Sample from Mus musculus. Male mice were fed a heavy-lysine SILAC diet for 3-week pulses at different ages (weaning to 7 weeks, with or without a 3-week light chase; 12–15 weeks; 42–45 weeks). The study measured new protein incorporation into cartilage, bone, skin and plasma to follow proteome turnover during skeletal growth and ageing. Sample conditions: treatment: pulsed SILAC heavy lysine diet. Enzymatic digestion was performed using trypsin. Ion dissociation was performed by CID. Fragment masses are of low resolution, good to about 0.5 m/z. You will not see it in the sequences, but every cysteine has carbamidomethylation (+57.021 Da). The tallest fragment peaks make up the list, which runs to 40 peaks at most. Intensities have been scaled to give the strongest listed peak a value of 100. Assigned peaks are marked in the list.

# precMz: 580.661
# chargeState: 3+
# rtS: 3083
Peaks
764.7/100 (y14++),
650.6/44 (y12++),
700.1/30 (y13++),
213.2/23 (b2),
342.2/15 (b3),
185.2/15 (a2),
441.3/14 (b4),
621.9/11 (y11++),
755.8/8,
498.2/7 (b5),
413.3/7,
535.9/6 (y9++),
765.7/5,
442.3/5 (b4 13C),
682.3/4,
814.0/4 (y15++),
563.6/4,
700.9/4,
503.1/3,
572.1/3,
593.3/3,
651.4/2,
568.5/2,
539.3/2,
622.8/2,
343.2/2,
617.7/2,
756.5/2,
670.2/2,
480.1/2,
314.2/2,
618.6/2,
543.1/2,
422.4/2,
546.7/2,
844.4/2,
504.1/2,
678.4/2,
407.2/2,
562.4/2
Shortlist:
- LVEVGGDVQLHSVKIF [99%]
Mods: none; Share of listed intensity explained: 79%; Organism: Mus musculus; Measured neutral mass: 1738.961 Da; Order not fixed by the main ion series: G6-D7, V8-F16